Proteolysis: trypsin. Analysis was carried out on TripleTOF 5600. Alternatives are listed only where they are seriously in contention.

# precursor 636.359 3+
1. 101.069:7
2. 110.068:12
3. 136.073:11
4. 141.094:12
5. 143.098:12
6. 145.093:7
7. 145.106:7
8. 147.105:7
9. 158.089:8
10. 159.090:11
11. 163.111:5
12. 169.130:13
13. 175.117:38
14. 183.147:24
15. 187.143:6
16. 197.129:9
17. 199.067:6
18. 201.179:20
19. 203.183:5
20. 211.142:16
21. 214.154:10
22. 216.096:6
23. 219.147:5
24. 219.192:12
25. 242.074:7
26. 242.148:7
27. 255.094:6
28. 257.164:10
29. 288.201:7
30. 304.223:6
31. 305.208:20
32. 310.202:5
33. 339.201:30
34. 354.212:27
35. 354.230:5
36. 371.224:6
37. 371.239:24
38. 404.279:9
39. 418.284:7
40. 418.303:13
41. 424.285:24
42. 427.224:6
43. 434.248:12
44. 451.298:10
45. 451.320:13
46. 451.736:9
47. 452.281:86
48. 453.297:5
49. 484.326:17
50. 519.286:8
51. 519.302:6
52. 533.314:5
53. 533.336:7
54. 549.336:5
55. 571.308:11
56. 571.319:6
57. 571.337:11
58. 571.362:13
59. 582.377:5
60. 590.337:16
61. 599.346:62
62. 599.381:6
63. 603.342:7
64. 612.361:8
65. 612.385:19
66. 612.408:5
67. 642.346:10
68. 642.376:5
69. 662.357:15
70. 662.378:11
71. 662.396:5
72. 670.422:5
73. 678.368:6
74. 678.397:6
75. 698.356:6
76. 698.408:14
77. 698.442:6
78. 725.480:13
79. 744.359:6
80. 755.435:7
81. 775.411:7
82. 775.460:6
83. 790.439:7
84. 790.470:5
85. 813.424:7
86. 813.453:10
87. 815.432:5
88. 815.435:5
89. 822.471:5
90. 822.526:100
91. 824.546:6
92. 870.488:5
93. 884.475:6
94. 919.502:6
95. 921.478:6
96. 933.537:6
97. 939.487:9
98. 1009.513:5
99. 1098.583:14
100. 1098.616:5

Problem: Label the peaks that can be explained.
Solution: 175.117 = y1+; 371.239 = y3+; 484.326 = y4+; 612.385 = y5+; 725.480 = y6+; 822.526 = y7+; 519.302 = y9++; 452.281 = b1+; 599.346 = b2+; 698.408 = b3+; 813.453 = b4+; 257.164 = y2-NH3+; 354.212 = y3-NH3+; 933.537 = y8-NH3+; 939.487 = b6-H2O+; 424.285 = a1+; 571.362 = a2+; 670.422 = a3+; 197.129 = int PV; 211.142 = int PL; 214.154 = int LQ-CO; 216.096 = int SQ; 242.148 = int LQ; 339.201 = int QPL; 549.336 = int PLQIP

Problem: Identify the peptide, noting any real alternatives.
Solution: (itraq8)-FFVDGSQPLQIPVR (prob. 0.99)

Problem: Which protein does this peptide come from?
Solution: Dipeptidyl peptidase (Ahy_A08g038010, A0A445BSD1), residues 468 to 481 (shared; other genes: 1).